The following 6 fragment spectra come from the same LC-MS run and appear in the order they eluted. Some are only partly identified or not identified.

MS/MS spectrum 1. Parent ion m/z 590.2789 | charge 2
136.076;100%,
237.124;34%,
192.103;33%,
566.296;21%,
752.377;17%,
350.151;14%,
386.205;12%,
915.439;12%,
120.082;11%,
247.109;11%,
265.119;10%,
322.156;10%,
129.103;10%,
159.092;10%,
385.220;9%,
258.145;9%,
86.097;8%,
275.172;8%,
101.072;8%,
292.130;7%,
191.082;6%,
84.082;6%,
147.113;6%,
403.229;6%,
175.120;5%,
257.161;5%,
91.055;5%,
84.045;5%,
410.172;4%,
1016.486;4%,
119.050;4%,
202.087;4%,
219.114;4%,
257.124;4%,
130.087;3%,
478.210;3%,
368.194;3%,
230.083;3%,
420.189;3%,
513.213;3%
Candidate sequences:
  YTYWYQQK (0.99)
Molecular formula: C58H74N12O15; Calculated monoisotopic mass: 1178.5397 Da; Explained intensity: 80%
Ions assigned:
| m/z | ion |
|---|---|
| 136.08 | imm. Y |
| 237.12 | a2 |
| 566.30 | y4 |
| 752.38 | y5 |
| 350.15 | int(YW) |
| 386.21 | y3-17 |
| 915.44 | y6 |
| 247.11 | b2-18 |
| 265.12 | b2 |
| 322.16 | int(YW-28) |
| 129.10 | y1-18 |
| 159.09 | imm. W |
| 385.22 | y3-18 |
| 258.15 | y2-17 |
| 275.17 | y2 |
| 101.07 | imm. Q |
| 292.13 | int(YQ) |
| 84.08 | imm. K-17 |
| 147.11 | y1 |
| 403.23 | y3 |
| 257.16 | y2-18 |
| 84.05 | imm. Q-17 |
| 410.17 | b3-18 |
| 1016.49 | y7 |
| 257.12 | int(QQ) |
| 130.09 | y1-17 |
| 478.21 | int(WYQ) |
| 420.19 | int(YQQ) |
| 513.21 | int(YWY) |

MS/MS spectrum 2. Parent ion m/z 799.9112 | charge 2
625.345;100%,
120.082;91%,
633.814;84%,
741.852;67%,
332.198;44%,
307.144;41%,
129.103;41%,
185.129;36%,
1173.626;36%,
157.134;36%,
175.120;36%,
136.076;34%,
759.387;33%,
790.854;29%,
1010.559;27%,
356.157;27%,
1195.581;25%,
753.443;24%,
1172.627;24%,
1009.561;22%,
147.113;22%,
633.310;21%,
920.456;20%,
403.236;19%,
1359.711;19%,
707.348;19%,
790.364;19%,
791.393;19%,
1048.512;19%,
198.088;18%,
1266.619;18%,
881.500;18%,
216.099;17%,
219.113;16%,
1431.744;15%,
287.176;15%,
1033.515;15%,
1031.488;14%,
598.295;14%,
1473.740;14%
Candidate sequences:
  ALFAFQENKEIC[Carbamidomethyl]K isolated at M+1 (0.99)
Molecular formula: C72H112N18O21S; Calculated monoisotopic mass: 1596.7970 Da; Explained intensity: 46%
Ions assigned:
| m/z | ion |
|---|---|
| 120.08 | imm. F |
| 633.81 | y10^2+ |
| 332.20 | b3 |
| 307.14 | y2 |
| 129.10 | y1-18 |
| 185.13 | b2 |
| 157.13 | a2 |
| 1195.58 | y9 |
| 147.11 | y1 |
| 920.46 | y7 |
| 403.24 | b4 |
| 707.35 | y11^2+ |
| 1048.51 | y8 |
| 1266.62 | y10 |
| 219.11 | int(FA) |
| 1031.49 | y8-17 |
| 598.30 | y9^2+ |

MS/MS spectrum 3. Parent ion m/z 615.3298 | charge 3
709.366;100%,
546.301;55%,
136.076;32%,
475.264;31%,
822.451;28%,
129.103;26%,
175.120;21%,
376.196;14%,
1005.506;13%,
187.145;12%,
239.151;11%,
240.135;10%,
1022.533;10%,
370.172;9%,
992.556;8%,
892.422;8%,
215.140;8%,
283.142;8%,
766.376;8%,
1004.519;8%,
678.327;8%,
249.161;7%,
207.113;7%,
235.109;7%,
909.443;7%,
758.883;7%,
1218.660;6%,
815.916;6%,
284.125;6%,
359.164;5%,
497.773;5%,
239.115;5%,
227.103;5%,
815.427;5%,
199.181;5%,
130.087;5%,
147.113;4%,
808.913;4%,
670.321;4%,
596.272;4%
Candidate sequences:
  QKPGQSPEGLIYAVSNR (0.75)
Ions assigned:
| m/z | ion |
|---|---|
| 709.37 | y6 |
| 546.30 | y5 |
| 136.08 | imm. Y |
| 475.26 | y4 |
| 822.45 | y7 |
| 175.12 | y1 |
| 376.20 | y3 |
| 1005.51 | b10-17 |
| 239.15 | b2-18 |
| 240.14 | b2-17 |
| 1022.53 | b10 |
| 370.17 | int(PGQS) |
| 992.56 | y9 |
| 892.42 | b9-17 |
| 283.14 | int(PGQ) |
| 1004.52 | b10-18 |
| 207.11 | int(YA-28) |
| 235.11 | int(YA) |
| 909.44 | b9 |
| 1218.66 | y11 |
| 284.13 | int(PEG) |
| 227.10 | int(PE) |
| 596.27 | int(PGQSPE) |

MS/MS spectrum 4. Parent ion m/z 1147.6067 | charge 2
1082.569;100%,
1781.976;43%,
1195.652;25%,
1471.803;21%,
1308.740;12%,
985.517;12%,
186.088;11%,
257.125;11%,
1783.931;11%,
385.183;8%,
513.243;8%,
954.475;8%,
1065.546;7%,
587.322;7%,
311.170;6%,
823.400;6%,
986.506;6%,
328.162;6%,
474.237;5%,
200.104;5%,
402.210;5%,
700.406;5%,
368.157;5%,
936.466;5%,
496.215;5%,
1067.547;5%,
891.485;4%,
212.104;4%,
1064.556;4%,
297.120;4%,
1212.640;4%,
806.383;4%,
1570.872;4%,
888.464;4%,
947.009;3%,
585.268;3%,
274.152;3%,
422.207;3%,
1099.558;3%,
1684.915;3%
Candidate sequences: not identified

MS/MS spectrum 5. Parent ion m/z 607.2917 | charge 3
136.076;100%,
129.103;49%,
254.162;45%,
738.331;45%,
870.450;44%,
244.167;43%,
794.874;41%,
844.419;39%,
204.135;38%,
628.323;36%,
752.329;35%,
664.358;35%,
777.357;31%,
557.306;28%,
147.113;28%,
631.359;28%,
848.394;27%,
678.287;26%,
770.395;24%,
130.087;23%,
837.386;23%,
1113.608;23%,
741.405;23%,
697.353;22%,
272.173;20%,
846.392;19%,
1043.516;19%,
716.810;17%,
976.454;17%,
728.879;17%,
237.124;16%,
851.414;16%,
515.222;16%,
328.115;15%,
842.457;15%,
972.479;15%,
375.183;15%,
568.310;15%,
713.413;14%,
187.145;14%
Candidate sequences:
  EGGRDYVAQFEASALGK with a sodium ion in place of a proton (+21.982 Da); the site is not settled (0.90)
Ions assigned:
| m/z | ion |
|---|---|
| 136.08 | imm. Y |
| 129.10 | y1-18 |
| 844.42 | y8 |
| 204.14 | y2 |
| 752.33 | b14^2+ |
| 777.36 | b7 |
| 147.11 | y1 |
| 848.39 | b8 |
| 678.29 | b6 |
| 130.09 | y1-17 |
| 837.39 | b16^2+ |
| 697.35 | y7 |
| 1043.52 | y10 |
| 716.81 | b13^2+ |
| 976.45 | b9 |
| 515.22 | b5 |
| 972.48 | y9 |

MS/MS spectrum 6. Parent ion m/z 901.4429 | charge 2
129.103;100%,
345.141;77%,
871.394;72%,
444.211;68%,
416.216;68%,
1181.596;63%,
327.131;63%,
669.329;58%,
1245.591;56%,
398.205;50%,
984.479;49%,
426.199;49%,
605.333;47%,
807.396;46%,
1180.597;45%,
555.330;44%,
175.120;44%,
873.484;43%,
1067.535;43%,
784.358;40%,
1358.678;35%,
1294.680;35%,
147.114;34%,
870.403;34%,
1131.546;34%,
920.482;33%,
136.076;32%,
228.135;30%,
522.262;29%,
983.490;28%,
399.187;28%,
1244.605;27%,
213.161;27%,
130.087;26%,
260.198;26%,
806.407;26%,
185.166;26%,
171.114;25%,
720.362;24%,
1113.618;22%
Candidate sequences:
  AGTDVINFLSN[Deamidated]FM[Oxidation]DLK (0.99)
Molecular formula: C80H124N18O27S; Calculated monoisotopic mass: 1800.8604 Da; Explained intensity: 71%
Ions assigned:
| m/z | ion |
|---|---|
| 129.10 | y1-18 |
| 345.14 | b4 |
| 871.39 | y7 |
| 444.21 | b5 |
| 416.22 | a5 |
| 1181.60 | y10-64 |
| 327.13 | b4-18 |
| 669.33 | y5 |
| 1245.59 | y10 |
| 984.48 | y8 |
| 426.20 | b5-18 |
| 605.33 | y5-64 |
| 807.40 | y7-64 |
| 784.36 | y6 |
| 1358.68 | y11 |
| 1294.68 | y11-64 |
| 147.11 | y1 |
| 1131.55 | y9 |
| 920.48 | y8-64 |
| 228.14 | int(IN) |
| 522.26 | y4 |
| 213.16 | int(VI) |
| 130.09 | y1-17 |
| 260.20 | y2 |
| 185.17 | int(VI-28) |
| 720.36 | y12-18^2+ |

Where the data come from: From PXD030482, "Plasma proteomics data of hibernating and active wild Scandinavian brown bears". Taxonomy: Ursus arctos arctos. Experimental condition: material: blood plasma (EDTA); extract: 50K MWCO filter permeate. Proteolysis: trypsin. Acquired on Q Exactive HF with HCD.